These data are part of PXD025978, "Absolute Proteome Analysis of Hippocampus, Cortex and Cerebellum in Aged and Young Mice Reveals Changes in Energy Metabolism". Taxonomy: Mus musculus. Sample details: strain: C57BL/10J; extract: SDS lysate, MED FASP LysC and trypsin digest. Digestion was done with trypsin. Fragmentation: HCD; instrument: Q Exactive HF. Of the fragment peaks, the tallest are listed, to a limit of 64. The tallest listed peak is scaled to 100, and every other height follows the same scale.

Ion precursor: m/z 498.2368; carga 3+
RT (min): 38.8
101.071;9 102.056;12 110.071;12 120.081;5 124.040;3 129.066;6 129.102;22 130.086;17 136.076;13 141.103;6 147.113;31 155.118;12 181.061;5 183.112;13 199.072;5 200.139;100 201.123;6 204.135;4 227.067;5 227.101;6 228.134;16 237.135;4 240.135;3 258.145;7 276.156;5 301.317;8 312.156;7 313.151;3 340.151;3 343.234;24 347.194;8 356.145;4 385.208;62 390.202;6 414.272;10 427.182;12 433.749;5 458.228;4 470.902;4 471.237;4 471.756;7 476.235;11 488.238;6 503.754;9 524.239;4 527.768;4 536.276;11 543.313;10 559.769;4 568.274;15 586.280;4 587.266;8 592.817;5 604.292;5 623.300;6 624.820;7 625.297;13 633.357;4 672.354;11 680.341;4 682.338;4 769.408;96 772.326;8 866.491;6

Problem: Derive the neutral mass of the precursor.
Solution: First m/z − 1.00728, then × 3: 1491.689 Da.

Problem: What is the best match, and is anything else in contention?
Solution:
1. EDIERM(ox)VQEAEK | 0.99

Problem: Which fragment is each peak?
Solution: {"147.113": "y1", "129.102": "y1-H2O", "130.086": "y1-NH3", "568.274": "y9(2+)", "625.297": "b5-H2O", "102.056": "a1", "536.276": "y9-CH4SO(2+)", "476.235": "y4", "101.071": "Q immonium", "503.754": "y8(2+)", "347.194": "y3", "587.266": "y5-NH3", "772.326": "b6-H2O", "258.145": "y2-H2O", "471.756": "y8-CH4SO(2+)", "624.820": "y10(2+)", "592.817": "y10-CH4SO(2+)", "276.156": "y2", "227.067": "b2-H2O", "604.292": "y5", "682.338": "y11(2+)", "559.769": "y9-NH3(2+)", "458.228": "y4-H2O", "586.280": "y5-H2O", "340.151": "b3-H2O", "313.151": "b5-H2O(2+)"}

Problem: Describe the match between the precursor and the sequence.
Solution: Error in ppm: +0.7 (calculated m/z 498.2365).

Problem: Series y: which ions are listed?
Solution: y1, y2, y3, y4, y5, y8, y9, y10 and y11.

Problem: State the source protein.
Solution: Heat shock cognate 71 kDa protein (Hspa8, P63017), residues 513 to 524.